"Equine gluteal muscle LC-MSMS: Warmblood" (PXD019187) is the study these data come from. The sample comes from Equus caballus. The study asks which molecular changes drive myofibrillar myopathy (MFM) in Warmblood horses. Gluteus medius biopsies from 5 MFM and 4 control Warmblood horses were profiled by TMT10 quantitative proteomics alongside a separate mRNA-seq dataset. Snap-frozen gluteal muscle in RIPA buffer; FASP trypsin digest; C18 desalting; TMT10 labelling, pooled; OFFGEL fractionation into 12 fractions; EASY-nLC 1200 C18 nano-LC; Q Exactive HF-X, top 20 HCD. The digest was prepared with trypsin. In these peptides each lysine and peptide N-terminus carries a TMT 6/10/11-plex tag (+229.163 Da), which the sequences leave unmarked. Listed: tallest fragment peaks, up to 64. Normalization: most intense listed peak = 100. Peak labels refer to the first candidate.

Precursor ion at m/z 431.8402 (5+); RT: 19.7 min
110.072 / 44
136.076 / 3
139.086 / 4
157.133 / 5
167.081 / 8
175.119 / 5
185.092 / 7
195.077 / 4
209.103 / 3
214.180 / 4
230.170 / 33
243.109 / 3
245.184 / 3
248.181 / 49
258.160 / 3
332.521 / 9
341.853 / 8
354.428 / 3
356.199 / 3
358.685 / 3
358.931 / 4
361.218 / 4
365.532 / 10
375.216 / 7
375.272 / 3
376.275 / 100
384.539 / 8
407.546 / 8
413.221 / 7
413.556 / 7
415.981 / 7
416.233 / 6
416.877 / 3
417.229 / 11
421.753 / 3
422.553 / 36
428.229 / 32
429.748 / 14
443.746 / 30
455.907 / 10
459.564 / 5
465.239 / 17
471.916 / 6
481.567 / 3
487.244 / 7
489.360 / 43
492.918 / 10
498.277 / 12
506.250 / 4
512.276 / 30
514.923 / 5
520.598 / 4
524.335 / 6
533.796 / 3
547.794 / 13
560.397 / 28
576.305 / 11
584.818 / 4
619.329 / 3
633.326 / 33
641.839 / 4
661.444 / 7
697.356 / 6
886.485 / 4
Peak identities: 110.072 imm. H | 209.103 int(HA) | 230.170 intact tag | 243.109 int(NQ) | 245.184 y(2)²⁺ | 258.160 b(2)²⁺ | 341.853 b(6)³⁺ | 365.532 b(7)³⁺ | 375.216 b(4)²⁺ | 376.275 y(1) | 384.539 b(8)³⁺ | 422.553 b(9)³⁺ | 443.746 b(5)²⁺ | 465.239 b(10)³⁺ | 489.360 y(2) | 512.276 b(6)²⁺ | 547.794 b(7)²⁺ | 560.397 y(3) | 576.305 b(8)²⁺ | 633.326 b(9)²⁺ | 661.444 y(4) | 697.356 b(10)²⁺ | 886.485 b(5)
Suggested sequence: ERPHHHAGNQTTALK (prob. 0.99)
Modified residues: only the fixed ones | Monoisotopic mass: 2154.1812 Da | Precursor error: -7.7 ppm | Share of listed intensity explained: 62% | Cleavages seen: 12 of 14 | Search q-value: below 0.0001 | Source protein: Nebulin (NEB, F6U1P4) | Residues: 6415-6429 | Precursor neutral mass: 2154.165 Da